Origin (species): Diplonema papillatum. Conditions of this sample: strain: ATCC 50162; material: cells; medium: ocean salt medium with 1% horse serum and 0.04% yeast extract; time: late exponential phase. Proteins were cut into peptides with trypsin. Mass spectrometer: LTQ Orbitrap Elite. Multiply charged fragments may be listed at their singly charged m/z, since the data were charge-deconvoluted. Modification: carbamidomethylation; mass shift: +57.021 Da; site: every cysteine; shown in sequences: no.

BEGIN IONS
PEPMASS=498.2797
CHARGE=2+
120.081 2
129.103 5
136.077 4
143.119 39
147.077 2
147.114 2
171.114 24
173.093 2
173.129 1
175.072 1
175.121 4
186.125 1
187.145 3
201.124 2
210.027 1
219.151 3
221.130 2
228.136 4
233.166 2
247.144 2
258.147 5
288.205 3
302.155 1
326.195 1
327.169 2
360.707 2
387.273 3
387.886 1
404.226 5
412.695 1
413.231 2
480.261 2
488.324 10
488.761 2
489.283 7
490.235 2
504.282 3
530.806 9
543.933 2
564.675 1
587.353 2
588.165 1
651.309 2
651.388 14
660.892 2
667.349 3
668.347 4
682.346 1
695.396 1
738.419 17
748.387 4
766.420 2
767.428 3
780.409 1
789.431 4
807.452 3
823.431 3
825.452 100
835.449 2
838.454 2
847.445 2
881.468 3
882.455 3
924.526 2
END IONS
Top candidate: AVSSYTVLR (99%)
Mods: none
Chemical formula: C44H74N12O14
Calculated monoisotopic mass: 994.5447 Da
Explained intensity: 72%
Cleavages seen: 8 of 8
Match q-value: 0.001
Protein: Putative phosphofructokinase (pfk2, A0A1B4Z403)
Protein positions: 76-84
Measured neutral mass: 994.545 Da
Marked peaks: immonium Y = 136.077 | a2 = 143.119 | int(SS-CO) = 147.077 | b2 = 171.114 | int(TV-CO) = 173.129 | int(SS) = 175.072 | y1 = 175.121 | int(TV) = 201.124 | b3 = 258.147 | y2 = 288.205 | y5++ = 326.195 | b4-H2O = 327.169 | y6-H2O++ = 360.707 | y3 = 387.273 | y7-H2O++ = 404.226 | y7++ = 413.231 | y4 = 488.324 | prec-H2O++ = 489.283 | b5-H2O = 490.235 | y5 = 651.388 | y6 = 738.419 | y7-H2O = 807.452 | y7 = 825.452 | y8 = 924.526